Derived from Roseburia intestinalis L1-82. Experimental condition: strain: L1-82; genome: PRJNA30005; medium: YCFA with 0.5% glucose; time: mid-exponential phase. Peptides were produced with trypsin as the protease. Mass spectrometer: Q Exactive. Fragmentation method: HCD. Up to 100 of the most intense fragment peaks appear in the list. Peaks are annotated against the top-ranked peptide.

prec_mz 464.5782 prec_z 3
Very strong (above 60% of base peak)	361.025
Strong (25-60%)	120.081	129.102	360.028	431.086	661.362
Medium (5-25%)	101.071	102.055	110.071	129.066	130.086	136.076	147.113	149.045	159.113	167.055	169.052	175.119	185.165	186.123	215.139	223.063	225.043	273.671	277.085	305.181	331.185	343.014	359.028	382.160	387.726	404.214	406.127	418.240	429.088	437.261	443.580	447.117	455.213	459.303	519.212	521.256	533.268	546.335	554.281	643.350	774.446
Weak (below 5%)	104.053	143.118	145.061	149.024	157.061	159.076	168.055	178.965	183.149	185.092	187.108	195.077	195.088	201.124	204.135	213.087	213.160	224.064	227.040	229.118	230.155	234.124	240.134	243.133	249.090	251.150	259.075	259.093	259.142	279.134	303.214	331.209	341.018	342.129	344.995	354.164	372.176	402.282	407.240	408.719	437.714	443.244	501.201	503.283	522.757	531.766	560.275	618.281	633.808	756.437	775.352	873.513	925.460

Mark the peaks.
  102.055 Imm-E
  104.053 Imm-M
  129.102 y1-H2O
  130.086 y1-NH3
  147.113 y1
  213.087 b2-CH4SO
  230.155 y4²⁺
  249.090 a2
  259.075 b2-H2O
  273.671 y5²⁺
  277.085 b2
  303.214 y2
  331.185 y6²⁺
  342.129 b3-CH4SO
  354.164 int. EEL-H2O
  372.176 int. EEL
  387.726 y7²⁺
  402.282 y3
  406.127 b3
  437.261 y8²⁺
  443.244 parent-CH4SO³⁺
  455.213 b4-CH4SO
  459.303 y4
  501.201 b4-H2O
  519.212 b4
  546.335 y5
  554.281 b5-CH4SO
  618.281 b5
  643.350 y6-H2O
  661.362 y6
  756.437 y7-H2O
  774.446 y7
  873.513 y8

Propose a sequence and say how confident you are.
{"M(+15.99)EELVLDSGVRK": 0.99}
Apparently also in the isolation window: GAFGHSFAVSETGK (3+), giving b2 129.066, y2 204.135, y3 305.181, y5 521.256, b8 775.352, y9 925.460